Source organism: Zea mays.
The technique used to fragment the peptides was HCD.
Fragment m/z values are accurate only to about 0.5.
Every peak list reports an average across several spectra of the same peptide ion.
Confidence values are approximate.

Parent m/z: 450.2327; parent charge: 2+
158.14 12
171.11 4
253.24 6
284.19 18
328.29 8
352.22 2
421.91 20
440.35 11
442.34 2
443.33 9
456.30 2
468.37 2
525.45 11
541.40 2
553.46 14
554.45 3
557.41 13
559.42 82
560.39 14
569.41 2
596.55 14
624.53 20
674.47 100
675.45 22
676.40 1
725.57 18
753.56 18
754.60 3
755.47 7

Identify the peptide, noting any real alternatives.
GPADVDGLR - 99%

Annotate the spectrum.
158.14	y1-NH3+
328.29	y3-NH3+
421.91	y8++
440.35	b5+
442.34	y4-H2O+
443.33	y4-NH3+
541.40	y5-H2O+
559.42	y5+
560.39	y5+ isotope
674.47	y6+
675.45	y6+ isotope
725.57	b8+

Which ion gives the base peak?
m/z 674.47, ion y6+, the last 6 residues (DVDGLR), charge 1+.

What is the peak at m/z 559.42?
What appears at m/z 559.42 is y5+, namely the last 5 residues (VDGLR), charge 1+.

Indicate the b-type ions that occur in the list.
b5 and b8.

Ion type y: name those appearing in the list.
y5, y6 and y8.